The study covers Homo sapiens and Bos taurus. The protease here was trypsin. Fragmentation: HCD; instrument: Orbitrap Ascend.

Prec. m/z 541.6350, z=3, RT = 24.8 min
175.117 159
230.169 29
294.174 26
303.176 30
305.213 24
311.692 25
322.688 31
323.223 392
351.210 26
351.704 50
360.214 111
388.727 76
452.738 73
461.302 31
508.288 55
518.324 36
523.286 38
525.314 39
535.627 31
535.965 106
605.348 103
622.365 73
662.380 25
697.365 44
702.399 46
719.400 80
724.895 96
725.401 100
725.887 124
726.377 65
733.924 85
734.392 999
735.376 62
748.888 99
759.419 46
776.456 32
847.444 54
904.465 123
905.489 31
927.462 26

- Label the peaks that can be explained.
  y1 at 175.117, b8 at 904.465, y6²⁺ at 360.214, parent-NH3³⁺ at 535.965, b4 at 605.348, b13²⁺ isotope at 725.401, b13²⁺ at 724.895, b6 at 719.400, y7²⁺ at 388.727, y5 at 622.365, y4-NH3 at 508.288, b7 at 847.444, y6-NH3²⁺ at 351.704, y6-NH3 at 702.399, y7-NH3 at 759.419, y4 at 525.314, b3 at 518.324, y7 at 776.456, b2 at 461.302, parent-H2O³⁺ at 535.627, y5-NH3²⁺ at 303.176, internal PPR at 351.210, y5²⁺ at 311.692, b5 at 662.380, intact tag at 305.213

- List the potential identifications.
  - (tmtpro)-GVGSGGQGPPPPRR (99%)

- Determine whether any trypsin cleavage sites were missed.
  Yes, 1; the enzyme did not cut after R13.

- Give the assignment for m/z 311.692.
  The peak at m/z 311.692 is y5²⁺: the last 5 residues (PPPRR), charge 2+.